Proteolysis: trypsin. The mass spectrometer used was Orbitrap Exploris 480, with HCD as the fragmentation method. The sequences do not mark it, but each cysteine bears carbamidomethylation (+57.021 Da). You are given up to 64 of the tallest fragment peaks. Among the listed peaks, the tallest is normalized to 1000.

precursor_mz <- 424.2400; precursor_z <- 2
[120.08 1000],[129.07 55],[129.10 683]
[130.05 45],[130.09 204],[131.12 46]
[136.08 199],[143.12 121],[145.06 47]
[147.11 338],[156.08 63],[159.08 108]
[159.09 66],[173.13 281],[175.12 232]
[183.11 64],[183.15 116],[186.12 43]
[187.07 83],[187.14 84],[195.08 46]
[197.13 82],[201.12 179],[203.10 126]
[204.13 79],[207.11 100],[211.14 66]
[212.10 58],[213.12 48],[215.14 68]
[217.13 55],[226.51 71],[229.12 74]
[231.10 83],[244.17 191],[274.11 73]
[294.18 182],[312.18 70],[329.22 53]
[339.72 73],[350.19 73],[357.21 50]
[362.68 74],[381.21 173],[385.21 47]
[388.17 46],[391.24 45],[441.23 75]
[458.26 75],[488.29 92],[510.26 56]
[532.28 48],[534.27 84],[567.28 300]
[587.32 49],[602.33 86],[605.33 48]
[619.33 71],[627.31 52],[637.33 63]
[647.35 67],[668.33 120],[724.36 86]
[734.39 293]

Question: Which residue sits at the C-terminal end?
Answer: Lysine (K).

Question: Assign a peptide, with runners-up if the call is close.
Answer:
1. ISLCNIK: probable

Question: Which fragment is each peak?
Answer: 147.11 = y1 | 534.27 = y4 | 647.35 = y5 | 734.39 = y6 | 201.12 = b2 | 129.10 = y1-18 | 130.09 = y1-17 | 357.21 = y3-17 | 183.11 = b2-18 | 173.13 = a2